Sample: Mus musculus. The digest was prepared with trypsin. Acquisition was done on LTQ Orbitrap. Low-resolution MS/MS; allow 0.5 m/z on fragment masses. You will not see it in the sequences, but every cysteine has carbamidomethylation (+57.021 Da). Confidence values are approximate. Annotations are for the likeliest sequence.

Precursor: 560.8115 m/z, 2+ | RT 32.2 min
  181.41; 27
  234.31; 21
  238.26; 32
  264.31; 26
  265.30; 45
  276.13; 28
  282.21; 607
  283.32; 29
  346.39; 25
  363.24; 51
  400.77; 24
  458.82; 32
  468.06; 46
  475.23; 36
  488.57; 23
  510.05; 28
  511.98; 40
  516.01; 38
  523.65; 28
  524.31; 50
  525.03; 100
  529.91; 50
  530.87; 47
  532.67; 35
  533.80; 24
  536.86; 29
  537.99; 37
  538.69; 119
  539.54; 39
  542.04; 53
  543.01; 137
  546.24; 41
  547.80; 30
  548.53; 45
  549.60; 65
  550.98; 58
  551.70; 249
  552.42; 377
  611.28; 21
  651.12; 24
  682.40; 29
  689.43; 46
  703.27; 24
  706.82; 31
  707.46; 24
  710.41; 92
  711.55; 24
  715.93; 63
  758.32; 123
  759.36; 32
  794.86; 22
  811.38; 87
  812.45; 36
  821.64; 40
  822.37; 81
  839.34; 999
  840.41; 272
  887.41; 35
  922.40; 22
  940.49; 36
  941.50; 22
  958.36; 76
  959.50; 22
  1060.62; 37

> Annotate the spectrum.
282.21 -> y2, 758.32 -> y6, 887.41 -> y7, 958.36 -> y8, 234.31 -> b2, 363.24 -> b3, 710.41 -> b6, 839.34 -> b7, 822.37 -> b7-NH3, 922.40 -> b8-H2O, 811.38 -> a7, 551.70 -> precursor-H2O^2+, 711.55 -> b6 M+1, 759.36 -> y6 M+1, 840.41 -> b7 M+1, 959.50 -> y8 M+1

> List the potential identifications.
1. R(+6)AEFTVETR(+6) [99%]